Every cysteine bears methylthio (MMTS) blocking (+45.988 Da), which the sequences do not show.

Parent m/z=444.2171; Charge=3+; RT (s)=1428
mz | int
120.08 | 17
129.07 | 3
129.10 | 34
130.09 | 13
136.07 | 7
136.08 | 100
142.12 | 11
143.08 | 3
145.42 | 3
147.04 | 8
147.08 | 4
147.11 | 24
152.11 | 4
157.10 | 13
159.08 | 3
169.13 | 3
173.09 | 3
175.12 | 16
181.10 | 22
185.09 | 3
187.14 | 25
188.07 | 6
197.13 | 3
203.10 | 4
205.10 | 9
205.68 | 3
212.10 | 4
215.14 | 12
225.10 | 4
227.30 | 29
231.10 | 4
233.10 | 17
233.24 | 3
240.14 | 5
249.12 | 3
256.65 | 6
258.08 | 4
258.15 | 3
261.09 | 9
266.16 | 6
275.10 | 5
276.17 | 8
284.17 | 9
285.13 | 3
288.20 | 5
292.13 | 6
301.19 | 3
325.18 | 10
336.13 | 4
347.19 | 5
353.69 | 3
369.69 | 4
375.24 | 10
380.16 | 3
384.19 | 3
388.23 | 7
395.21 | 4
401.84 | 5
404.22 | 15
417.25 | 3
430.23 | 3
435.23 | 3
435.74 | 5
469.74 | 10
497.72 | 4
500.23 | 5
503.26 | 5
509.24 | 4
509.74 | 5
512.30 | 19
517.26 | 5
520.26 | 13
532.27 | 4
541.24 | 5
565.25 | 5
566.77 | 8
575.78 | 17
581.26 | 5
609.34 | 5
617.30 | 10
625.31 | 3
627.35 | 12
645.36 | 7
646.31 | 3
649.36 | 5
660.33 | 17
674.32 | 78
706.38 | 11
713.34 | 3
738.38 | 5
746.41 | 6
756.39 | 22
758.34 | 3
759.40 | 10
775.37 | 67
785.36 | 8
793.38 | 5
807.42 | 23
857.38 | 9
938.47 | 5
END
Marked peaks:
Y immonium	136.08
y7	807.42
y4	512.30
y10-17^2	575.78
y1	175.12
y7^2	404.22
y9^2	520.26
y6	706.38
y3	375.24
y8^2	469.74
y5^2	325.18
y2	276.17
b2	292.13
y4^2	256.65
b2-17	275.10
y8	938.47
y5	649.36
y7-18^2	395.21
y6^2	353.69
Peptide call: YQTMTGHHVTR (near certain, 99%)
Modified residues: none; Theoretical neutral mass: 1329.6248 Da; Mass error: +3.5 ppm; Backbone bonds with an ion: 9 of 10; Precursor neutral mass: 1329.629 Da; Order not shown by the fragments: Y1-Q2

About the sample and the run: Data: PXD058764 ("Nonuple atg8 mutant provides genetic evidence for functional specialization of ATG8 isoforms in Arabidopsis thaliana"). The analysed material came from Arabidopsis thaliana. Conditions of this sample: strain: Col-0; material: seedlings, 7-day-old; extract: streptavidin pull-down of biotinylated proteins, on-bead trypsin digest. Proteolytic enzyme: trypsin. Spectra from Orbitrap Exploris 480, fragmentation method HCD.